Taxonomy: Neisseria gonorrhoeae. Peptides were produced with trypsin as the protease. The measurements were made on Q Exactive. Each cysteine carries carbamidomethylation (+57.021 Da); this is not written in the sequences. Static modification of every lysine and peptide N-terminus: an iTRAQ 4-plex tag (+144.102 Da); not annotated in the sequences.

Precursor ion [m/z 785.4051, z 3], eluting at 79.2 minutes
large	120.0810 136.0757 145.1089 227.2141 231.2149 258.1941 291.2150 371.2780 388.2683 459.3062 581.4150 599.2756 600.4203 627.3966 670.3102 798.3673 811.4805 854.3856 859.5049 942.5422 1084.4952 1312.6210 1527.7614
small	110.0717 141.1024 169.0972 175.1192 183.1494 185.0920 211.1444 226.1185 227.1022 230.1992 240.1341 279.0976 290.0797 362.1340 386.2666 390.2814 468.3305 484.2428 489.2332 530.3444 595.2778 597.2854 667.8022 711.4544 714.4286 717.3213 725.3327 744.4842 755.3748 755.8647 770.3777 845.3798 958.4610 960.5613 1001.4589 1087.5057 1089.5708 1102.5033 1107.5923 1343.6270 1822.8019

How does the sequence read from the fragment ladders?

The precursor m/z of 785.4051 at charge 3+ translates to a neutral mass of 2353.193 Da.

Stepping through the y ions from the C-terminus, beginning from water plus a proton (19.018):
y1 291.2150: +272.1972 = K(+144.10)
y2 388.2683: +97.0533 = P
y3 459.3062: +71.0379 = A
y4 530.3444: +71.0382 = A
y5 627.3966: +97.0522 = P
y6 714.4286: +87.0320 = S
y7 811.4805: +97.0519 = P
From the last y ion to the whole peptide (MH+): 1542.72 = a gap (residues unknown)

b ladder, read from the N-terminal end, beginning with a proton (1.007):
b1 258.1941: +257.1868 = L/I with the terminal +144.10
b2 371.2780: +113.0839 = L/I
b3 468.3305: +97.0525 = P
b4 581.4150: +113.0845 = L/I
b5 744.4842: +163.0692 = Y
b6 859.5049: +115.0207 = D
b7 960.5613: +101.0564 = T
b8 1107.5923: +147.0310 = M(+15.99)

Across the two ladders, b 1107.5923 to the complement of y 811.4805: 436.14 = a gap (residues unknown)

Reading, N- to C-terminus: LLPLYDTM(ox)(436.14 Da)PSPAAPK (unresolved stretches are given as masses). Mass does not tell L from I, so L stands for either.

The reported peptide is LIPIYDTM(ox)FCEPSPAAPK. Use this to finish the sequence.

436.14 Da is FC(cam)E, whose residues add up to 436.142.
The peptide's calculated mass is 2353.194 Da.

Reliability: 99%
Peak assignments: 291.22 y1; 388.27 y2; 459.31 y3; 530.34 y4; 627.40 y5; 714.43 y6; 811.48 y7; 258.19 b1; 371.28 b2; 468.33 b3; 581.42 b4; 744.48 b5; 859.50 b6; 960.56 b7; 1107.59 b8; 942.54 b7-18; 1089.57 b8-18; 230.20 a1; 141.10 int. PA-28; 169.10 int. PA; 183.15 int. IP-28; 185.09 int. PS; 211.14 int. IP; 227.10 int. EP; 240.13 int. PAA; 279.10 int. YD; 290.08 int. CE; 489.23 int. PIYD; 120.08 imm. F; 136.08 imm. Y; 145.11 whole tag
Likely also present: NNSHQEFTLQATLQPIVK/3 at m/z 786.10, with 390.28 y2; 597.29 b4; 600.42 y4; 854.39 b6; 1001.46 b7; 1102.50 b8